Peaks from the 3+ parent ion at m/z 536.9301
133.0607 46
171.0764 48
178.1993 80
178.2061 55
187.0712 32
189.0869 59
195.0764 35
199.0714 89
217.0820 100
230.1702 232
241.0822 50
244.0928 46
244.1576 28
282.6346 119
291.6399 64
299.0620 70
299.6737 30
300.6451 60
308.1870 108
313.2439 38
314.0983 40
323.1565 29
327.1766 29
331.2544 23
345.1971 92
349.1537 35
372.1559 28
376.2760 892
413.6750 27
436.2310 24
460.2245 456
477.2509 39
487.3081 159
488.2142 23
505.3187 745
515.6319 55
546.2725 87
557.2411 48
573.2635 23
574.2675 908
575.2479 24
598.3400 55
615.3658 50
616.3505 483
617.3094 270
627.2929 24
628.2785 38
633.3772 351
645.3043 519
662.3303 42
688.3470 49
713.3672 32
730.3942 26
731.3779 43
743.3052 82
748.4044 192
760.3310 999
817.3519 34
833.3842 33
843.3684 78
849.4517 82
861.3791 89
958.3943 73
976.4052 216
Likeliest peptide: (tmt)-DDNADTDQEK(tmt)
How sure: secure, 99%
Lower-ranked matches: none in contention
Molecular formula: C59[13C]8H107N15[15N]2O28
Mass error: +0.3 ppm
Matched intensity: 86%
Bonds covered: 9 of 9
Protein match: Kinesin-like protein KIF21A (Kif21a, Q9QXL2)
Location: 576-585
Measured neutral mass: 1607.768 Da
Order taken from the database: none
Fragment annotation: internal-AD (187.0712) | internal-DT-28 (189.0869) | internal-DT-18 (199.0714) | internal-DT (217.0820) | tag ion (230.1702) | internal-DQ (244.0928) | y2-18^2 (244.1576) | y3-18^2 (308.1870) | b1 (345.1971) | y1 (376.2760) | b2 (460.2245) | y2-18 (487.3081) | y2 (505.3187) | a3 (546.2725) | b3-17 (557.2411) | b3 (574.2675) | y3-18 (615.3658) | y3-17 (616.3505) | a4 (617.3094) | b4-18 (627.2929) | b4-17 (628.2785) | y3 (633.3772) | b4 (645.3043) | y4-18 (730.3942) | y4-17 (731.3779) | b5-17 (743.3052) | y4 (748.4044) | b5 (760.3310) | a6 (833.3842) | b6-18 (843.3684) | y5 (849.4517) | b6 (861.3791) | b7-18 (958.3943) | b7 (976.4052)

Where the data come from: Source species: Mus musculus. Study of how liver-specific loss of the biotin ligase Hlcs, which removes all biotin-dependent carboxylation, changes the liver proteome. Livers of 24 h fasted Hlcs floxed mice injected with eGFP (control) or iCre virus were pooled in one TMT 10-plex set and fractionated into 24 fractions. Conditions of this sample: run type: fraction series; material: liver; genotype: Hlcs floxed; time: 24 h fasted; tmt mix: eGFP-injected control and iCre-injected Hlcs liver knockout; fraction: 20. The protein sample was treated with trypsin for digestion. How were the spectra acquired? On Orbitrap Fusion Lumos, using HCD.